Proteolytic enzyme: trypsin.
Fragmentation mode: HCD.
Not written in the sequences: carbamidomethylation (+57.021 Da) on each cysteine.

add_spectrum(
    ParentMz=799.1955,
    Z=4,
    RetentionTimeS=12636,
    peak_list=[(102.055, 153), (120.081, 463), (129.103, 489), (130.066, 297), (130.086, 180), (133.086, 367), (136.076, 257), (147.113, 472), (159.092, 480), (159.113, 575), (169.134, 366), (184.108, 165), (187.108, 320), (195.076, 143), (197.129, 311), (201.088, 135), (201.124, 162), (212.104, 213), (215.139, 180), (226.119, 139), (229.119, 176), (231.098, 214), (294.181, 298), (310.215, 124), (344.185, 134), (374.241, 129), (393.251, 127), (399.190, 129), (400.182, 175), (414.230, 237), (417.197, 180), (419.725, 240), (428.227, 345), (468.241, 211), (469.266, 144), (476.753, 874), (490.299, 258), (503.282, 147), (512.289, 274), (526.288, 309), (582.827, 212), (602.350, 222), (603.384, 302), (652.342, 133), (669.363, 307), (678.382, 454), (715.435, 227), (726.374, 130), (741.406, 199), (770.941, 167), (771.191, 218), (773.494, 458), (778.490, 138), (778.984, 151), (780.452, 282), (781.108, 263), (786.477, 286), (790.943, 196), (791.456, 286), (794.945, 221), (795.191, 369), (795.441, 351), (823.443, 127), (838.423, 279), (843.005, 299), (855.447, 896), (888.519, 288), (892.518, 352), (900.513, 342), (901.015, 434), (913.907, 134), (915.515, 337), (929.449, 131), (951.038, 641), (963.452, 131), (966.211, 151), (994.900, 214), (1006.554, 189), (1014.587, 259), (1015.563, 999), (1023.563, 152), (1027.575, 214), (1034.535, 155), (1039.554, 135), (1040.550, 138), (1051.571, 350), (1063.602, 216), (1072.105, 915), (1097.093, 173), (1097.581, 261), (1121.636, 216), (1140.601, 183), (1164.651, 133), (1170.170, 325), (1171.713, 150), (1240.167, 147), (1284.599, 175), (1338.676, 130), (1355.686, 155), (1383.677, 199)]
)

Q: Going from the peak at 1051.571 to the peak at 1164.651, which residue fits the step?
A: The distance between the peaks is 113.080, which fits the residue mass of leucine or isoleucine (L/I), 113.084.

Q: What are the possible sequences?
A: NPSTRLWPVLETDEVVRSLIDGILTNKK
Probability: 0.99

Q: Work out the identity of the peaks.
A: 147.113 y1 | 490.299 y4 | 603.384 y5 | 773.494 y7 | 888.519 y8 | 778.490 y14++ | 843.005 y15++ | 900.513 y16++ | 951.038 y17++ | 1015.563 y18++ | 1072.105 y19++ | 1121.636 y20++ | 1170.170 y21++ | 780.452 y21+++ | 994.900 y26+++ | 212.104 b2 | 400.182 b4 | 669.363 b6 | 855.447 b7 | 428.227 b7++ | 476.753 b8++ | 1051.571 b9 | 526.288 b9++ | 1164.651 b10 | 582.827 b10++ | 1040.550 b18++ | 1097.093 b19++ | 129.103 y1-H2O | 130.086 y1-NH3 | 1006.554 y18-H2O++ | 1063.602 y19-NH3++ | 195.076 b2-NH3 | 652.342 b6-NH3 | 838.423 b7-NH3 | 468.241 b8-NH3++ | 1034.535 b9-NH3 | 184.108 a2 | 794.945 p-NH3++++ | 169.134 int. PV-CO | 197.129 int. PV | 201.124 int. SL | 215.139 int. LT | 229.119 int. EV | 231.098 int. ET | 310.215 int. PVL | 344.185 int. LET | 741.406 int. PSTRLW | 102.055 imm. E | 159.092 imm. W | 795.191 p-NH3++++ iso1 | 795.441 p-NH3++++ iso2 | 901.015 y16++ iso1

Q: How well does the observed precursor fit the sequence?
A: Error in ppm: +0.7 (calculated m/z 799.1949).

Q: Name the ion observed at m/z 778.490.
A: The signal at m/z 778.490 corresponds to y14++, namely the last 14 residues (VVRSLIDGILTNKK), charge 2+.

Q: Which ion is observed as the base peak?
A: The annotation at m/z 1015.563 is y18++, which stands for the last 18 residues (ETDEVVRSLIDGILTNKK), charge 2+.